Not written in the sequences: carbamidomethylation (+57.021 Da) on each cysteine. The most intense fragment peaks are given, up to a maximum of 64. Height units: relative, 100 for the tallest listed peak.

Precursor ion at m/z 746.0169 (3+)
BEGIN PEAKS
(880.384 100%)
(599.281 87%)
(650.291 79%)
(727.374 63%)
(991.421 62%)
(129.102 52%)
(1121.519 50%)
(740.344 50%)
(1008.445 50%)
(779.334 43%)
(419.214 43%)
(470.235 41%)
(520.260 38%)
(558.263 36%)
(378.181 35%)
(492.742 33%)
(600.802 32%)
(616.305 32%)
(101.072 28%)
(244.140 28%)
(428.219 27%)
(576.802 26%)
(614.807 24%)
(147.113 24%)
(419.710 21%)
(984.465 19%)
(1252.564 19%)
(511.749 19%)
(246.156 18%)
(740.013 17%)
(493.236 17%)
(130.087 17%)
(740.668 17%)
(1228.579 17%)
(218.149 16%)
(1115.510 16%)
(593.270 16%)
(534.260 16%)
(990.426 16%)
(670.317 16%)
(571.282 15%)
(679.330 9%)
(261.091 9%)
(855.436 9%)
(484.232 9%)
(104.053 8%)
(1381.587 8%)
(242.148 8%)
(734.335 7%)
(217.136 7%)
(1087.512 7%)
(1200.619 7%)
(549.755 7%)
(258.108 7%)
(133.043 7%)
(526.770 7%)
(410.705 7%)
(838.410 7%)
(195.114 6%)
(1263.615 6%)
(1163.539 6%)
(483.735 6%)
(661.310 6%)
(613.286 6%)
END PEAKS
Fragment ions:
147.113,y1+ +K
218.149,y2+ +A
378.181,y3+ +C
593.270,y5+ +SQ
650.291,y6+ +G
779.334,y7+ +E
880.384,y8+ +T
1008.445,y9+ +Q
1121.519,y10+ +L
1252.564,y11+ +M
1381.587,y12+ +E
244.140,b2+ +RS
470.235,b4+ +PE
599.281,b5+ +E
727.374,b6+ +K
855.436,b7+ +Q
428.219,b7++
984.465,b8+ +E
492.742,b8++
1115.510,b9+ +M
558.263,b9++
1228.579,b10+ +L
614.807,b10++
129.102,y1-H2O+
130.087,y1-NH3+
990.426,y9-H2O+
991.421,y9-NH3+
838.410,b7-NH3+
419.214,b7-H2O++
419.710,b7-NH3++
483.735,b8-H2O++
484.232,b8-NH3++
549.755,b9-NH3++
670.317,b11-NH3++
571.282,a5+
1087.512,a9+
740.013,prec-H2O+++
740.344,prec-NH3+++
242.148,int. LQ
258.108,int. QE
261.091,int. EM
101.072,immonium Q
104.053,immonium M
133.043,immonium C(cam)
Ranking:
1. RSPEEKQEMLQTEGSQCAK | 99%
PTMs: only the fixed ones
Precursor error: +1.3 ppm
Share of listed intensity explained: 81%
Bonds covered: 15 of 18
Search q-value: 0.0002
Neutral mass: 2235.029 Da

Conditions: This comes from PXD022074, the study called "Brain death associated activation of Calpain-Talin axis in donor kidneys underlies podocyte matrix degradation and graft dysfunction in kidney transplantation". Species sampled: Homo sapiens. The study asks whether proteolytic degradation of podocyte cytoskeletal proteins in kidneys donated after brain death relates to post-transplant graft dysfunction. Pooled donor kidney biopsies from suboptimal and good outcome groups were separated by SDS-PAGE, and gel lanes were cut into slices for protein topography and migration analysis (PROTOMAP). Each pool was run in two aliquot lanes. Recorded for this sample: run type: fraction series; material: kidney cortex biopsy, pooled; fraction: gel slice 13. The proteins underwent trypsin digestion. The mass spectrometer was Q Exactive HF.